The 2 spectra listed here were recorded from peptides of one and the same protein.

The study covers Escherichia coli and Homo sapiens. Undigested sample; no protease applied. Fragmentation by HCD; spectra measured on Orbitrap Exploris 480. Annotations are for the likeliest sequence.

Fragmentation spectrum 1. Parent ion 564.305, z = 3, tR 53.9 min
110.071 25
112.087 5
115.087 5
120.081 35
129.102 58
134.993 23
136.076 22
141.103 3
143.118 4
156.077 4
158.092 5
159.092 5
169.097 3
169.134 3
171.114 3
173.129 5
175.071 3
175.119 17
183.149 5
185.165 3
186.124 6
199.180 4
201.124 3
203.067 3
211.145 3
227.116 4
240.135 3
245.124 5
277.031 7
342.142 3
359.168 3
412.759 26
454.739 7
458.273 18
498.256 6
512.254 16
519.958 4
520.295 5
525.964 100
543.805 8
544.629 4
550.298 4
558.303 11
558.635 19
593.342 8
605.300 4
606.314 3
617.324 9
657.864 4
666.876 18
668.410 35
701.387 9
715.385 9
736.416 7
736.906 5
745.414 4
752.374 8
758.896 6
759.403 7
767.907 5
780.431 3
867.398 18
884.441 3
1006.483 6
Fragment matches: 175.12 y1, 458.27 y4, 668.41 y6, 412.76 y7++, 543.81 y9++, 593.34 y10++, 666.88 y11++, 525.96 y13+++, 203.07 b2, 359.17 b3, 605.30 b5, 752.37 b6, 867.40 b7, 512.25 b8++, 617.32 b10++, 715.39 b12++, 758.90 b13++, 158.09 y1-NH3, 245.12 y2-NH3, 657.86 y11-H2O++, 736.42 y12-NH3++, 342.14 b3-NH3, 1006.48 b8-NH3, 175.07 a2, 558.30 precursor-H2O+++, 558.64 precursor-NH3+++, 183.15 internal PL-CO, 211.15 internal PL, 112.09 R-NH3 immonium, 120.08 F immonium, 759.40 b13++ M+1
Best match: DSRFVFDRPLPVSR
Assignment confidence: 0.99

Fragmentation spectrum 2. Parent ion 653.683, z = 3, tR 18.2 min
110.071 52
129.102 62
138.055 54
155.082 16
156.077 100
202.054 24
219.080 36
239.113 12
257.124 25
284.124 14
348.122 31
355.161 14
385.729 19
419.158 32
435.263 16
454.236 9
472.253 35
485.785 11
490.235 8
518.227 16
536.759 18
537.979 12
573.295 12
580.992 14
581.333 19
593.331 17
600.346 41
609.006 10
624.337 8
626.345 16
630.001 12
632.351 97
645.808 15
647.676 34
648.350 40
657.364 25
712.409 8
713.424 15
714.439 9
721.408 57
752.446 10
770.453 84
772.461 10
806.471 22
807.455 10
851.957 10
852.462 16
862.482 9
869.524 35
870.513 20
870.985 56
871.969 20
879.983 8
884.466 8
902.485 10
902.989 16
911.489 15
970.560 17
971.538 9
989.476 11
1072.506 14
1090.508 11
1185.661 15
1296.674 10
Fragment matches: 156.08 y1, 257.12 y2, 472.25 y4, 600.35 y5, 713.42 y6, 770.45 y7, 385.73 y7++, 869.52 y8, 435.26 y8++, 970.56 y9, 485.79 y9++, 1185.66 y12, 593.33 y12++, 657.36 y13++, 721.41 y14++, 806.47 y16++, 537.98 y16+++, 870.99 y17++, 580.99 y17+++, 630.00 y18+++, 219.08 b2, 348.12 b3, 419.16 b4, 518.23 b5, 989.48 b10, 1090.51 b11, 851.96 b17++, 902.49 b18++, 239.11 y2-H2O, 454.24 y4-H2O, 752.45 y7-H2O, 1296.67 y13-NH3, 648.35 y13-H2O++, 712.41 y14-H2O++, 862.48 y17-NH3++, 155.08 b2-CH4SO, 284.12 b3-CH4SO, 355.16 b4-CH4SO, 1072.51 b11-H2O, 536.76 b11-H2O++, 490.24 a5, 632.35 precursor-CH4SO+++, 647.68 precursor-H2O+++, 110.07 H immonium, 852.46 b17++ M+1, 902.99 b18++ M+1
Best match: AM[+15.9949]EAVKQGSATVGLKSKTH
Assignment confidence: 0.99

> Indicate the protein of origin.
Proteasome subunit alpha type-1 (PSMA1, P25786, Homo sapiens).

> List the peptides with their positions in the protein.
AMEAVKQGSATVGLKSKTH (25-43), DSRFVFDRPLPVSR (94-107).

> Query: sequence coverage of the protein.
A total of 33 of 263 residues (13%).